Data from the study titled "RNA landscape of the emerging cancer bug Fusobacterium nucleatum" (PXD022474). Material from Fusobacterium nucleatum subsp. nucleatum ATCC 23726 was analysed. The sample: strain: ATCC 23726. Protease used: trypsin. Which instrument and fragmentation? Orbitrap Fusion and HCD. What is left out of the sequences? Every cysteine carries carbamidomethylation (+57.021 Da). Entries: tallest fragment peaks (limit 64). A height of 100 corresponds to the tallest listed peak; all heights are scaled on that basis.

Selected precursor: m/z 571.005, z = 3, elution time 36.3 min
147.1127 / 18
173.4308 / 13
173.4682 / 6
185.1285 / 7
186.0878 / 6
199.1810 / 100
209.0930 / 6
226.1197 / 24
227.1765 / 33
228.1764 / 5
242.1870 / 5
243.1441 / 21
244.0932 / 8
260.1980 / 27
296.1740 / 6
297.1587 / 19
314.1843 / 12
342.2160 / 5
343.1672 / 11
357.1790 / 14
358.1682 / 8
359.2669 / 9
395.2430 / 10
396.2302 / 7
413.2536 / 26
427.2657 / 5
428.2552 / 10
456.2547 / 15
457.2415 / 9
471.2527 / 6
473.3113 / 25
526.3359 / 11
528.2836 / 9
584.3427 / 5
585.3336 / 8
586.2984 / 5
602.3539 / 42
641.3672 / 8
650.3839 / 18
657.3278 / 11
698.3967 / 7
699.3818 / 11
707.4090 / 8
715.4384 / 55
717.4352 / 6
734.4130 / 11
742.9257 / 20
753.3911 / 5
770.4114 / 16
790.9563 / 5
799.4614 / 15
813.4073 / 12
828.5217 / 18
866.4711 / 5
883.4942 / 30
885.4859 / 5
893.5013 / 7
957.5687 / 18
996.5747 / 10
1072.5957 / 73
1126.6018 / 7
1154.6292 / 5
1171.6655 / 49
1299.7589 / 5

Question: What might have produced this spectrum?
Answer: ILANKVDEIIENVLK
Probability correct: 0.99

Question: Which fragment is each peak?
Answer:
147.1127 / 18 y1
173.4308 / 13 ?
173.4682 / 6 ?
185.1285 / 7 int LA
186.0878 / 6 int AN
199.1810 / 100 a2
209.0930 / 6 ?
226.1197 / 24 ?
227.1765 / 33 b2
228.1764 / 5 ?
242.1870 / 5 y2-H2O
243.1441 / 21 int NK
244.0932 / 8 int EN
260.1980 / 27 y2
296.1740 / 6 ?
297.1587 / 19 ?
314.1843 / 12 int ANK
342.2160 / 5 int NKV
343.1672 / 11 ?
357.1790 / 14 int IEN
358.1682 / 8 ?
359.2669 / 9 y3
395.2430 / 10 ?
396.2302 / 7 ?
413.2536 / 26 int ANKV
427.2657 / 5 int LANK
428.2552 / 10 ?
456.2547 / 15 ?
457.2415 / 9 int NKVD
471.2527 / 6 ?
473.3113 / 25 y4
526.3359 / 11 ?
528.2836 / 9 y9-NH3++
584.3427 / 5 y5-H2O
585.3336 / 8 y5-NH3
586.2984 / 5 ?
602.3539 / 42 y5
641.3672 / 8 ?
650.3839 / 18 y11++
657.3278 / 11 ?
698.3967 / 7 y12-H2O++
699.3818 / 11 ?
707.4090 / 8 y12++
715.4384 / 55 y6
717.4352 / 6 ?
734.4130 / 11 y13-NH3++
742.9257 / 20 y13++
753.3911 / 5 ?
770.4114 / 16 ?
790.9563 / 5 y14-NH3++
799.4614 / 15 y14++
813.4073 / 12 ?
828.5217 / 18 y7
866.4711 / 5 b8-NH3
883.4942 / 30 b8
885.4859 / 5 ?
893.5013 / 7 ?
957.5687 / 18 y8
996.5747 / 10 b9
1072.5957 / 73 y9
1126.6018 / 7 ?
1154.6292 / 5 y10-NH3
1171.6655 / 49 y10
1299.7589 / 5 y11

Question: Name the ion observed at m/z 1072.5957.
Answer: The ion y9 gives the peak at m/z 1072.5957; it corresponds to the last 9 residues (DEIIENVLK), charge 1+.

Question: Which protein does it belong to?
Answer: Glycosyltransferase, group 1 family protein (HMPREF0397_1952, D5RFG7), residues 388 to 402.